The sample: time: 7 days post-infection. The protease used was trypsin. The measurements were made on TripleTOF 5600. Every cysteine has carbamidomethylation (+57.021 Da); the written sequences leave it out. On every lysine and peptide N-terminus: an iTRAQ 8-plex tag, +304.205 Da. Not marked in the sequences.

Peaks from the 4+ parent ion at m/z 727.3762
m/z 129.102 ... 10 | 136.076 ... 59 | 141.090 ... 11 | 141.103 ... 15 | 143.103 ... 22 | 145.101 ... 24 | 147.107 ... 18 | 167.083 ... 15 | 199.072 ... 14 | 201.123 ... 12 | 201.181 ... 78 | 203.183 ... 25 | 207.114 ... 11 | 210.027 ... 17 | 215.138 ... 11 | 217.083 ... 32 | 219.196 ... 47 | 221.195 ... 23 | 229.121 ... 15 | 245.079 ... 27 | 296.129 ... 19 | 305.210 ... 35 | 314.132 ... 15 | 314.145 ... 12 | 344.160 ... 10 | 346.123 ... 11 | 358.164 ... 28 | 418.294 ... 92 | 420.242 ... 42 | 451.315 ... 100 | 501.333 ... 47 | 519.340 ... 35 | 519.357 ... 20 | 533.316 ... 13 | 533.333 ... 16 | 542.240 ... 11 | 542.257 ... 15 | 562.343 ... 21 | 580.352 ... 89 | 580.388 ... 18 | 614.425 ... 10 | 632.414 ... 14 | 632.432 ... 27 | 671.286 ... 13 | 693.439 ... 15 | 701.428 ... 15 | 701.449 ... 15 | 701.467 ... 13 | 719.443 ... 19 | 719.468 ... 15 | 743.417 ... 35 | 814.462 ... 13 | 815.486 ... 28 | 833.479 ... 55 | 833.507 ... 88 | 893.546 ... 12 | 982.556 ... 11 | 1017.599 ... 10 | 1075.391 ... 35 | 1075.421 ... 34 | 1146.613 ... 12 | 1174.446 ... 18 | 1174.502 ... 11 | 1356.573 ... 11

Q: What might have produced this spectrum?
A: ITLSNPSELDELMSEEAYEK, 0.99

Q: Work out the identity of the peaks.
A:
451.315	y1
580.352	y2
743.417	y3
814.462	y4
418.294	b1
519.340	b2
632.432	b3
719.468	b4
833.507	b5
1017.599	b7
1146.613	b8
562.343	y2-H2O
501.333	b2-H2O
614.425	b3-H2O
701.449	b4-H2O
815.486	b5-H2O
201.123	int(LS)
215.138	int(TL)
314.132	int(PSE)
346.123	int(SEE)
542.240	int(PSELD)
671.286	int(PSELDE)
136.076	Y immonium
305.210	intact tag

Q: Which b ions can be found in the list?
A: b1, b2, b3, b4, b5, b7 and b8.